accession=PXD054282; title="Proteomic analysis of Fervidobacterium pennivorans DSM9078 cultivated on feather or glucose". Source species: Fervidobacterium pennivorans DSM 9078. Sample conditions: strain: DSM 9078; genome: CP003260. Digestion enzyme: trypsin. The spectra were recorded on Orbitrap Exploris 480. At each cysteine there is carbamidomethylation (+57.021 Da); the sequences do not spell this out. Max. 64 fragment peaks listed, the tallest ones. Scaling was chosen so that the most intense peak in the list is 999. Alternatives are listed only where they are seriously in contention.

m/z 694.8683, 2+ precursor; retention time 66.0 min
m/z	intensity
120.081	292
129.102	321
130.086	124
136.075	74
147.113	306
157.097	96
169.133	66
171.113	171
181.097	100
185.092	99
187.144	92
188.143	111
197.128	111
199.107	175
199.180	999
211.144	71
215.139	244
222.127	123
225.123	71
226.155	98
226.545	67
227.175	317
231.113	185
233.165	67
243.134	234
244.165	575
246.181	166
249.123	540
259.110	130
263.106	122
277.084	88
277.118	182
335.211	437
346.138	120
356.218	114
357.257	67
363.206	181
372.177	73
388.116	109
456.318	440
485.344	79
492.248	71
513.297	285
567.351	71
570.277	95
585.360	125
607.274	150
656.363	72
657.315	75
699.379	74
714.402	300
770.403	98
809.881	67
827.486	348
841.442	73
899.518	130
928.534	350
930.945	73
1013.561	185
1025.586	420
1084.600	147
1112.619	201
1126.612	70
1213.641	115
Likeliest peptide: EFSPTLEEPIVK (99%)
Modifications: none | Precursor error: -1.0 ppm | Intensity explained: 42% | Bonds covered: 9 of 11 | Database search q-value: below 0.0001 | Taxon: Fervidobacterium pennivorans | Measured neutral mass: 1387.722 Da | Residues whose order the peaks leave open: E1-F2, P9-I10
Marked peaks: 120.08: imm(F), 129.10: y1-H2O, 130.09: y1-NH3, 147.11: y1, 246.18: y2, 249.12: a2, 259.11: b2-H2O, 277.12: b2, 346.14: b3-H2O, 372.18: LEE internal, 456.32: y4, 513.30: y9^2, 567.35: y5-H2O, 570.28: PTLEE internal, 585.36: y5, 714.40: y6, 827.49: y7, 928.53: y8, 1025.59: y9, 1112.62: y10